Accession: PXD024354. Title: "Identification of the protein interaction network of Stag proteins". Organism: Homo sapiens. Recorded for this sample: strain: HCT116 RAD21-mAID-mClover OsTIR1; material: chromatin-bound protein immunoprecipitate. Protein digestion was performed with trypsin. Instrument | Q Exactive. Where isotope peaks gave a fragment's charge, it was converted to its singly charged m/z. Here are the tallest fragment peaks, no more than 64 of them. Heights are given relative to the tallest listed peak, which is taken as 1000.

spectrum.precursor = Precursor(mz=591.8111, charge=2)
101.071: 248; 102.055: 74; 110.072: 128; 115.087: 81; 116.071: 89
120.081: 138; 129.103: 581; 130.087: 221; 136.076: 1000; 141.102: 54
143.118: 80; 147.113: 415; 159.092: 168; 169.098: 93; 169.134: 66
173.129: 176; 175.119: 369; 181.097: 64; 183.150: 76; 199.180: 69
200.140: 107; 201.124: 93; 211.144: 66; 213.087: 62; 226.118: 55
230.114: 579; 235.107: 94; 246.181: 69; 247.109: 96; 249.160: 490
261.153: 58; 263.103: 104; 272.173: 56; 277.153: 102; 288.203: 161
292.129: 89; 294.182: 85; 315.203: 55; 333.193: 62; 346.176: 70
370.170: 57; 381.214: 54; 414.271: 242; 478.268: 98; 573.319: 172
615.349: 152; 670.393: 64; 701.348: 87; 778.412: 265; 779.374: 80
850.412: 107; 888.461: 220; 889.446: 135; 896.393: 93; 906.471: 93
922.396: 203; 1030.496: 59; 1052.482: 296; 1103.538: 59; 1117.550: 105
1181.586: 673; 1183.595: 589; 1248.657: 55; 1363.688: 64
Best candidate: LYQYSNPAVK
Conf.: confident, 99%
Close rivals: -
Matched intensity: 40%; Bonds covered: 6 of 9; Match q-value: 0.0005; Organism: Homo sapiens; Stretches of unproven order: L1-Y2, S5-N6, P7-A8
Labelled peaks: y1 147.113, y2 246.181, y4 414.271, y6 615.349, y7 778.412, y8 906.471, b2 277.153, y1-H2O 129.103, y1-NH3 130.087, y8-H2O 888.461, y8-NH3 889.446, a2 249.160, int SNPA 370.170, Imm-Q 101.071, Imm-Y 136.076